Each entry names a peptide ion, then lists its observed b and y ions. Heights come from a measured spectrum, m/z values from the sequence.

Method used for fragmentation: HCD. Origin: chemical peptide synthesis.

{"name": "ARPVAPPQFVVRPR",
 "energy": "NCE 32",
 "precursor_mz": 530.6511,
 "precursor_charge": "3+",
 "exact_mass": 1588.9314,
 "mz": [175.12,228.15,248.16,272.17,296.68,313.71,345.21,387.24,409.24,482.77,495.30,499.80,527.34,548.32,583.84,626.41,633.38,659.89,681.90,708.42,773.48,817.47,964.54,998.59],
 "intensity": [90,260,20,70,200,20,30,30,80,50,509,20,80,350,210,70,30,20,999,30,90,100,30,60],
 "label": ["y1","b2","b5^2","y2","b6^2","y5^2","b7^2","y6^2","b8^2","b9^2","b5","y8^2","y4","y9^2","y10^2","y5","y11^2","b12^2","y12^2","b13^2","y6","b8","b9","y8"]}

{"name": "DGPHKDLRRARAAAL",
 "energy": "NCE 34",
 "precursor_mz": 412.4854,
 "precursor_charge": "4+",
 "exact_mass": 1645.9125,
 "mz": [132.10,173.06,203.14,295.52,333.22,407.17,414.26,442.78,459.94,492.30,499.32,511.30,535.26,556.84,572.35,620.88,650.29,689.41],
 "intensity": [60,20,10,470,999,20,40,40,160,90,50,50,90,20,10,30,70,20],
 "label": ["y1","b2","y2","y8^3","y9^3","b4","y11^3","y8^2","y12^3","y13^3","y9^2","y14^3","b5","y10^2","y6","y11^2","b6","y12^2"]}

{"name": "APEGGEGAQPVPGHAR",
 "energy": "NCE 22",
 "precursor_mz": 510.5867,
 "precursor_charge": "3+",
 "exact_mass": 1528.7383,
 "mz": [169.10,269.15,298.14,367.21,440.24,495.27,537.29,541.23,598.25,616.81,636.36,669.28,681.33,733.41,797.34,993.46],
 "intensity": [20,180,10,100,10,10,999,20,30,30,10,80,50,150,390,40],
 "label": ["b2","y5^2","b3","y7^2","y4","y10^2","y5","b6","b7","y13^2","y6","b8","y14^2","y7","b9","b11"]}

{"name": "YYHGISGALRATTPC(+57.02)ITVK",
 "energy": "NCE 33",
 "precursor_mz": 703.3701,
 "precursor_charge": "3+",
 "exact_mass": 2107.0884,
 "mz": [147.11,246.18,327.13,347.23,460.31,464.19,521.21,559.79,634.30,645.83,694.39,696.36,717.40,721.33,737.91,794.45,818.44,822.96,824.90,881.44,891.49,931.96,962.47,973.02,990.53],
 "intensity": [361,193,48,193,36,469,96,12,72,36,72,181,96,12,253,169,48,999,156,60,325,24,24,24,12],
 "label": ["y1","y2","b2","y3","y4","b3","b4","b10^2","b5","b12^2","y13^2","b13^2","y6","b6","y14^2","y15^2","y7","y16^2","b15^2","b16^2","y17^2","b17^2","b9","y18^2","y9"]}

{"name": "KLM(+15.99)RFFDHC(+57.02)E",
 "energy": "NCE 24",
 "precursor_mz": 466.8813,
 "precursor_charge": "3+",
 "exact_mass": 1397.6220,
 "mz": [148.06,242.19,273.17,308.09,420.23,445.15,477.75,505.71,546.28,560.18,579.23,626.29,635.77,707.25,854.31,954.49],
 "intensity": [280,20,20,739,20,80,140,30,999,30,310,190,899,20,20,30],
 "label": ["y1","b2","b4^2","y2","b6^2","y3","b7^2","y7^2","b8^2","y4","y8^2","b9^2","y9^2","y5","y6","b7"]}

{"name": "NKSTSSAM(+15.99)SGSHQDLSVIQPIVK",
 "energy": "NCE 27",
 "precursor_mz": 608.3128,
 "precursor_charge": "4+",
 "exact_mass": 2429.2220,
 "mz": [147.11,243.15,246.18,349.23,398.77,412.18,455.70,456.32,478.87,545.57,584.38,605.29,667.34,676.33,691.33,697.46,717.80,760.93,774.34,796.53,804.44,817.86,867.39,877.96,883.56,923.93],
 "intensity": [154,77,77,192,77,77,38,615,115,77,423,77,77,192,38,999,615,77,384,192,461,461,423,230,346,77],
 "label": ["y1","b2","y2","y6^2","y7^2","b8^2","b9^2","y4","b14^3","b16^3","y5","b6","y19^3","b7","b20^3","y6","b14^2","y14^2","b15^2","y7","y15^2","b16^2","b17^2","y16^2","y8","b18^2"]}